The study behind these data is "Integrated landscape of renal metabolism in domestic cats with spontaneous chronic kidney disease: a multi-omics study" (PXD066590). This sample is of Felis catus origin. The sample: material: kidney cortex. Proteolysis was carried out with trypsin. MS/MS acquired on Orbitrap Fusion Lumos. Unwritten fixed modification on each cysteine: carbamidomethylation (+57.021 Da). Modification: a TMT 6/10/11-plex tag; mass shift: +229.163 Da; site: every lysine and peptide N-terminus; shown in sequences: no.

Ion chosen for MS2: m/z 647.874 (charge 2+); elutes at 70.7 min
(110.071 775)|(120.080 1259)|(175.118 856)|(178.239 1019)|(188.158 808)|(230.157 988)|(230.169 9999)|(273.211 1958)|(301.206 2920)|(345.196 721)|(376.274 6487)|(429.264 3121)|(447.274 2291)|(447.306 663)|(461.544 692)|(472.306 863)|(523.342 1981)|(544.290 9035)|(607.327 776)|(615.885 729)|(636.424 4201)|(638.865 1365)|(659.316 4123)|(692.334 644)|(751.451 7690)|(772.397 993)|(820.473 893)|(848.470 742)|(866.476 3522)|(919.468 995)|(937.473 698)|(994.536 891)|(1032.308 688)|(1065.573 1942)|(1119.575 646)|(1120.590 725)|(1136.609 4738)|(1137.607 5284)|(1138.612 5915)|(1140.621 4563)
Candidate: AQN(+0.98)DLFK
How sure: 99%
Runners-up: n/a
Modifications: deamidation on N3 | Calculated monoisotopic mass: 1293.7334 Da | Bond coverage: 6 of 6 | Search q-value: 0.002 | Protein match: Aminopeptidase N (ANPEP, P79171) | Protein positions: 608-614 | Organism: Felis catus | Measured neutral mass: 1293.733 Da
Annotated peaks: 120.080 = imm. F, 230.169 = whole tag, 273.211 = a1, 301.206 = b1, 376.274 = y1, 429.264 = b2, 523.342 = y2, 544.290 = b3, 636.424 = y3, 638.865 = parent-H2O++, 659.316 = b4, 751.451 = y4, 772.397 = b5, 848.470 = y5-H2O, 866.476 = y5, 919.468 = b6, 994.536 = y6